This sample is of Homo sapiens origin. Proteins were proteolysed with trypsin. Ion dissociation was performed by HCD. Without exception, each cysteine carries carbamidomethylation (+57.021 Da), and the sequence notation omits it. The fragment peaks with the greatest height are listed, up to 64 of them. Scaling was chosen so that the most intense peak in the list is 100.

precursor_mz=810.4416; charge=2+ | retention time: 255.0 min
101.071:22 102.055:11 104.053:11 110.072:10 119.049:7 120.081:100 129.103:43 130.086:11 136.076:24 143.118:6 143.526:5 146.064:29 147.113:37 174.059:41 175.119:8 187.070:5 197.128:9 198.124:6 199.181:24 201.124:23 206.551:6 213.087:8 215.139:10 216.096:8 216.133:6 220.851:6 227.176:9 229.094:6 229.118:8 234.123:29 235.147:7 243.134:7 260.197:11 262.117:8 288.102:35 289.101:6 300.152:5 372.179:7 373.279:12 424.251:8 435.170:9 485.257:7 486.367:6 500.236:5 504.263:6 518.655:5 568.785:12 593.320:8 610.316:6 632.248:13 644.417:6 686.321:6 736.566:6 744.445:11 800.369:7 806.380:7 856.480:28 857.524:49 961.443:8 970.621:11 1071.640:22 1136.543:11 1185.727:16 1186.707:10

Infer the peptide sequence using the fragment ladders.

Precursor record: m/z 810.4416 | charge 2+ | neutral mass 1618.869 Da.

y series (read from the C-terminus; start 19.018, water plus a proton):
y1 147.113: +128.095 = K
y2 260.197: +113.084 = L/I
y3 373.279: +113.082 = L/I
y4 486.367: +113.088 = L/I
y6 744.445: +258.078 = a mass that would fit E + E
y7 857.524: +113.079 = L/I
y8 970.621: +113.097 = L/I
y10 1185.727: +215.106 = a gap (could be N + T, or Q + S, in either order)
What is left from the last y ion to MH+: 434.15 = residues left unassigned

Here is the b series, read from the N-terminus and starting from a proton (1.007):
b1 174.059: +173.052 = M with the terminal +42.01
b2 288.102: +114.043 = N
b3 435.170: +147.068 = F

Reading, N- to C-terminus: (+42.01)-MNF<gap 215.106>LL<gap 258.078>LLLK (unresolved stretches are given as masses). L = Leu or Ile.

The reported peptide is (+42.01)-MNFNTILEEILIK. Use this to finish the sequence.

- NT: calculated 215.091, observed 215.106
- EE: calculated 258.085, observed 258.078
Its calculated mass is 1618.864 Da, and the precursor gives 1618.869.

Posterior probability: 99%
Peak annotations:
102.055 imm(E)
104.053 imm(M)
120.081 imm(F)
129.103 y1-H2O
130.086 y1-NH3
146.064 a1
147.113 y1
174.059 b1
197.128 internal-TI-H2O
199.181 internal-IL-CO
215.139 internal-TI
216.096 internal-NT
227.176 internal-IL
234.123 internal-NF-CO
243.134 internal-LE
260.197 y2
262.117 internal-NF
288.102 b2
372.179 internal-LEE
373.279 y3
435.170 b3
486.367 y4
632.248 b5-H2O
744.445 y6
857.524 y7
970.621 y8
1185.727 y10